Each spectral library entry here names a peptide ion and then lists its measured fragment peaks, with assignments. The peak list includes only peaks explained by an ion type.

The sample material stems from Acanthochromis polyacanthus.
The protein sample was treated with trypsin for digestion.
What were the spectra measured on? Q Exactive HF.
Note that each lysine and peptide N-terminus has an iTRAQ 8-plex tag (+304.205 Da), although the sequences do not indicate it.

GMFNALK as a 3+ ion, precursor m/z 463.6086
• 104.053=1149 <imm. M>
• 158.092=835 <internal-NA-28>
• 186.087=339 <internal-NA>
• 262.118=1972 <internal-FN>
• 305.209=1085 <cleaved tag>
• 362.231=4587 <b1>
• 451.315=10000 <y1>
• 465.277=1931 <a2>
• 493.271=7275 <b2>
• 564.398=2133 <y2>
• 612.343=1170 <a3>
• 635.437=325 <y3>
• 640.340=2285 <b3>
• 754.383=3624 <b4>
• 797.424=369 <a5>
• 825.412=1479 <b5>
Match probability: 99%

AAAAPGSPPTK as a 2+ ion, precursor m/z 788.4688
• 305.210=3392 <cleaved tag>
• 348.252=660 <a1>
• 376.247=8381 <b1>
• 419.290=804 <a2>
• 447.285=5793 <b2>
• 451.317=2525 <y1>
• 490.331=1199 <a3>
• 518.322=9649 <b3>
• 561.364=1225 <a4>
• 589.359=10000 <b4>
• 649.418=1033 <y3>
• 746.469=8279 <y4>
• 812.455=1636 <b7-18>
• 830.471=1771 <b7>
• 833.500=622 <y5>
• 987.576=6016 <y7>
• 1058.618=1021 <y8>
• 1129.642=680 <y9>
• 1200.679=637 <y10>
Match probability: 98%

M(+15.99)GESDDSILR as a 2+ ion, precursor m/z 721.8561
• 112.087=1025 <imm. R-17>
• 158.092=1371 <y1-17>
• 175.119=10000 <y1>
• 271.175=1638 <y2-17>
• 452.244=1397 <b1>
• 488.319=6242 <y4>
• 603.346=3090 <y5>
• 689.862=1947 <parent-64(2+)>
• 776.369=1108 <b5-64>
• 805.397=1312 <y7>
• 891.402=1627 <b6-64>
• 991.471=2129 <y9>
• 1042.434=692 <b7>
Match probability: 99%

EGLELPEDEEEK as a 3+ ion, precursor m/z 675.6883
• 102.055=2119 <imm. E>
• 305.211=5306 <cleaved tag>
• 434.254=1814 <b1>
• 451.316=10000 <y1>
• 491.277=1634 <b2>
• 580.359=2157 <y2>
• 705.405=822 <a4>
• 709.403=1116 <y3>
• 733.400=8213 <b4>
• 846.483=3896 <b5>
• 953.468=880 <y5>
• 1179.563=777 <y7>
Match probability: 99%

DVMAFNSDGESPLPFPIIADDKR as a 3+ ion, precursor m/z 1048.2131
• 157.097=1450 <internal-SP-28>
• 175.119=2364 <y1>
• 183.149=5453 <internal-PL-28>
• 185.092=740 <internal-SP>
• 187.070=1474 <internal-GE>
• 211.144=2924 <internal-PL>
• 217.134=5906 <internal-PF-28>
• 245.129=2394 <internal-PF>
• 298.177=544 <internal-SPL>
• 304.209=669 <y2(2+)>
• 305.209=1499 <cleaved tag>
• 342.180=577 <internal-PFP>
• 420.237=10000 <b1>
• 455.264=1310 <internal-PLPF>
• 491.308=625 <a2>
• 519.305=4904 <b2>
• 607.415=7124 <y2>
• 616.367=637 <y8(2+)>
• 650.345=6386 <b3>
• 705.412=468 <y3-17>
• 721.380=6682 <b4>
• 722.442=2558 <y3>
• 738.425=1330 <y10(2+)>
• 837.472=624 <y4>
• 840.459=537 <a5>
• 868.452=4900 <b5>
• 908.506=2796 <y5>
• 982.484=2838 <b6>
• 1021.605=2439 <y6>
• 1069.513=1204 <b7>
• 1134.662=513 <y7>
• 1184.548=2727 <b8>
• 1231.731=9401 <y8>
• 1241.557=588 <b9>
• 1370.590=1588 <b10>
• 1371.597=1647 <b10 isotope>
• 1378.804=1197 <y9>
• 1439.627=1752 <b11-18>
• 1457.648=1781 <b11>
• 1475.850=6694 <y10>
• 1667.773=1375 <b13>
• 1685.973=684 <y12>
Match probability: 99%